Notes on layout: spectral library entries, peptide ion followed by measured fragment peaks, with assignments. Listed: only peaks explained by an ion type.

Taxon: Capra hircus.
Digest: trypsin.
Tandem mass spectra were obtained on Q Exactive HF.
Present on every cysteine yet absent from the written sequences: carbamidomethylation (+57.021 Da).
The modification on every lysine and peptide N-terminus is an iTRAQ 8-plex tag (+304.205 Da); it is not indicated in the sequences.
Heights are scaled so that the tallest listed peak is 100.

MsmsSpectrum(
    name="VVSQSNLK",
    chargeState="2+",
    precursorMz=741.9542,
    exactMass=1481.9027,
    masses=[216.098,305.208,376.283,404.277,451.314,475.351,503.345,564.398,572.369,590.379,678.443,700.423,718.436,765.472,805.468,919.511,980.564,1032.591,1079.627],
    heights=[5,33,20,100,33,6,34,11,7,11,6,6,10,12,6,18,14,7,15],
    annotation=["internal SQ","whole tag","a1","b1","y1","a2","b2","y2","b3-H2O","b3","y3","b4-H2O","b4","y4","b5","b6","y6","b7","y7"]
)
Confidence: 99%

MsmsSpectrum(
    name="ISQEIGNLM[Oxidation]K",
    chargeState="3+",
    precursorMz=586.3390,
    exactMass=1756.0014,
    masses=[101.071,102.055,305.209,390.298,418.293,451.314,487.315,505.324,534.352,598.350,615.375,633.384,734.430,762.427,818.500,875.500,932.540,1046.566],
    heights=[14,27,45,15,100,66,24,27,33,23,17,45,21,91,12,12,15,15],
    annotation=["immonium Q","immonium E","whole tag","a1","b1","y1","b2-H2O","b2","y2-CH4SO","y2","b3-H2O","b3","a4","b4","y5-CH4SO","b5","b6","b7"]
)
Confidence: 99%

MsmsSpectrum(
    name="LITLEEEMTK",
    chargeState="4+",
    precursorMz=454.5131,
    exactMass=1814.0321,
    masses=[102.055,104.053,187.144,197.129,215.140,231.097,241.083,243.134,259.093,305.210,390.300,418.293,451.314,531.377,552.363,614.415,632.425,683.400,745.509,874.552],
    heights=[55,46,42,9,22,12,21,13,18,21,14,100,46,29,34,23,22,6,7,9],
    annotation=["immonium E","immonium M","internal IT-CO","internal IT-H2O","internal IT","internal EE-CO","internal EE-H2O","internal LE","internal EE","whole tag","a1","b1","y1","b2","y2","b3-H2O","b3","y3","b4","b5"]
)
Confidence: 99%